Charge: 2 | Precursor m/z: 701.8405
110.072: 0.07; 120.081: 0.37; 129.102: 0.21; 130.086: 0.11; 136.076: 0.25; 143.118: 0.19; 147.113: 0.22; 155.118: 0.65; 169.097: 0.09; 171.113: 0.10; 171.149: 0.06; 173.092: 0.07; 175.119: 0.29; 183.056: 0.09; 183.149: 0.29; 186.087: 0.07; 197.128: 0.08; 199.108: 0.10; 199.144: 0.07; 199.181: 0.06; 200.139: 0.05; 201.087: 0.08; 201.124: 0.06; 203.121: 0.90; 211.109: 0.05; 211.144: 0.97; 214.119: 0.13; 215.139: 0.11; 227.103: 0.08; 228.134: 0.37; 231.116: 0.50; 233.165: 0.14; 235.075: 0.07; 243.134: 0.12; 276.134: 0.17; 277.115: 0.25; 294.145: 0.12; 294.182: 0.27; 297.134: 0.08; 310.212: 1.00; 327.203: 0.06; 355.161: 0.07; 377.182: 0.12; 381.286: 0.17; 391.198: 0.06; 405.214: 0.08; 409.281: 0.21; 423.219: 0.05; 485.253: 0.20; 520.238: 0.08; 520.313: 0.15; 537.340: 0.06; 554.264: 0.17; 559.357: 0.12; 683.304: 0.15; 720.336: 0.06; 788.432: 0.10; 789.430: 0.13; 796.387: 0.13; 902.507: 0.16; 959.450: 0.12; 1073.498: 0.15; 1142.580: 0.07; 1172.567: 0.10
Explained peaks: y1 147.113; y2 294.182; y3 423.219; y4 554.264; y5 683.304; y6 796.387; y7 959.450; y8 1073.498; y9 1172.567; b2 231.116; y1-H2O 129.102; y1-NH3 130.086; y3-H2O 405.214; a2 203.121; int(VNY) 377.182; int(NYL) 391.198; int(NYLE) 520.238; imm. F 120.081; imm. Y 136.076
Peptide: VMVNYLEMEFK 0.99
Theoretical neutral mass: 1401.6672 Da | Backbone bonds with an ion: 9 of 10 | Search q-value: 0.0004 | Neutral mass: 1401.666 Da

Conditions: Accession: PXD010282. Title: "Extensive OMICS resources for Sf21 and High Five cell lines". The study covers Spodoptera frugiperda and Trichoplusia ni. Experimental condition: strain: Sf21; material: cells; extract: tryptic peptides, high pH reversed-phase prefractionated; method: MaxQuant Andromeda peak list, HCD FTMS. The proteins had been digested by trypsin. Note that fragments of known charge are reported as if singly charged.